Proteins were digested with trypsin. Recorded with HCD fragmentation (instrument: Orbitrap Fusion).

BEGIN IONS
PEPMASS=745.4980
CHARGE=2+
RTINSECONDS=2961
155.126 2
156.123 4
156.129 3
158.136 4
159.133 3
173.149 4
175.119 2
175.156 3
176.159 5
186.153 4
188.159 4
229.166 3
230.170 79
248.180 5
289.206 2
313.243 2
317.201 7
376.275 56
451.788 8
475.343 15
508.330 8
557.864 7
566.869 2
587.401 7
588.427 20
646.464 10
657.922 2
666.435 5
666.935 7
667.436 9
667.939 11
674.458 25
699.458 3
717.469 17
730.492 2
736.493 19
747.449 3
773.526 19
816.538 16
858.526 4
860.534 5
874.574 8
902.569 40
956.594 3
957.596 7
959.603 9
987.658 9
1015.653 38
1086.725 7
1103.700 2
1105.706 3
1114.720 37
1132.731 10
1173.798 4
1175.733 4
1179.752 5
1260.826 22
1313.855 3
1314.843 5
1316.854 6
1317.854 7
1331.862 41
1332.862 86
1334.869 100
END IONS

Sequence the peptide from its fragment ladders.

Precursor record: m/z 745.4980 | charge 2+ | neutral mass 1488.981 Da.

The y ladder begins at 19.018 (water plus a proton) and is read from the C-terminus:
y1 376.275: +357.257 = K(+229.16)
y2 475.343: +99.068 = V
y3 588.427: +113.084 = L/I
y4 717.469: +129.042 = E
y5 816.538: +99.069 = V
y6 1173.798: +357.260 = K(+229.16)
Beyond the last y ion, up to the whole peptide (MH+): 316.19 = S with the terminal +229.16

b-ion ladder, read starting at the N-terminus, from a single proton (1.007):
b1 317.201: +316.194 = S with the terminal +229.16
b2 674.458: +357.257 = K(+229.16)
b3 773.526: +99.068 = V
b4 902.569: +129.043 = E
b5 1015.653: +113.084 = L/I
b6 1114.720: +99.067 = V
Remaining mass between the last b ion and MH+ - H2O: 357.26 = K(+229.16)

Match: [TMT6plex]-SK[TMT6plex]VELVK[TMT6plex], calculated mass 1488.985 Da. The ladders do not distinguish L from I.

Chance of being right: 99%
Identified fragments:
tag ion: 230.170
a1+: 289.206
b1+: 317.201
y1+: 376.275
b4++: 451.788
y2+: 475.343
b5++: 508.330
b6++: 557.864
y6++: 587.401
y3+: 588.427
a2+: 646.464
b2+: 674.458
y4-H2O+: 699.458
y4+: 717.469
parent-H2O++: 736.493
b3+: 773.526
y5+: 816.538
a4+: 874.574
b4+: 902.569
a5+: 987.658
b5+: 1015.653
a6+: 1086.725
b6+: 1114.720
y6+: 1173.798